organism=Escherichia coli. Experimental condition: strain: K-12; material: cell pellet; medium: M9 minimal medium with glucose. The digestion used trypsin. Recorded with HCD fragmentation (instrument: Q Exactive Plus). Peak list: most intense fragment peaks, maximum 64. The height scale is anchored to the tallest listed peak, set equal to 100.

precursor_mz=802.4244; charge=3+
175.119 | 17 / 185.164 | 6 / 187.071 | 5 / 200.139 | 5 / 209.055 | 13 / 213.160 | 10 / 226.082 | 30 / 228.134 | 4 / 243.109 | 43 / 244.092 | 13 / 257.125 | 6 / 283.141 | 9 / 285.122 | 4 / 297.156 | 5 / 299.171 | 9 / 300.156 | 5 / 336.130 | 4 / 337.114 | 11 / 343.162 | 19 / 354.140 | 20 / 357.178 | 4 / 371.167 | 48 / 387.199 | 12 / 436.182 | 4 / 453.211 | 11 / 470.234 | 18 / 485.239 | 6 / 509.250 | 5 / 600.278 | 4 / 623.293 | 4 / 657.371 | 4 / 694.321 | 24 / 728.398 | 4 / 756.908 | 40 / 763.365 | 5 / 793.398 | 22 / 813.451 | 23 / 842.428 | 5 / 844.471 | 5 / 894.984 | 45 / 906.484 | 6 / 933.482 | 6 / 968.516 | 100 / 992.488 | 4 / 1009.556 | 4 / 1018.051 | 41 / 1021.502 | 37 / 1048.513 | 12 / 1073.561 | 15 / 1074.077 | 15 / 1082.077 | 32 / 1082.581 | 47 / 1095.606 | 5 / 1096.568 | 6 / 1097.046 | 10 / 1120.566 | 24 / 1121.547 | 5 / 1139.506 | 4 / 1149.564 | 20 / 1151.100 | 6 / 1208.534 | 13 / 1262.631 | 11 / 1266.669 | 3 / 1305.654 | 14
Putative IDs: {"NQQVFYIGTNQPEVLTEIRR": "strong, 90%"}
Modified residues: none
Elemental formula: C106H169N31O33
Calculated monoisotopic mass: 2404.2499 Da
Intensity explained: 60%
Bond coverage: 8 of 19
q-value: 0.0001
Precursor neutral mass: 2404.251 Da
Fragment annotation: 175.119 [y1], 185.164 [int VL-CO], 200.139 [int QV-CO], 213.160 [int VL], 226.082 [b2-NH3], 228.134 [int QV], 243.109 [b2], 257.125 [int QQ], 354.140 [b3-NH3], 371.167 [b3], 453.211 [b4-NH3], 470.234 [b4], 600.278 [b5-NH3], 657.371 [y5-NH3], 728.398 [y12^2], 756.908 [y13^2], 813.451 [y14^2], 894.984 [y15^2], 968.516 [y16^2], 1018.051 [y17^2], 1073.561 [y18-NH3^2], 1082.077 [y18^2], 1082.581 [y18^2 isotope], 1095.606 [y9-NH3]
Apparently also in the isolation window: DALGQVDIVANYNGR/2 at m/z 802.90, with 187.071 [b2], 300.156 [b3], 357.178 [b4], 623.293 [y5], 694.321 [y6], 793.398 [y7], 1021.502 [y9], 1096.568 [b11], 1120.566 [y10], 1305.654 [y12]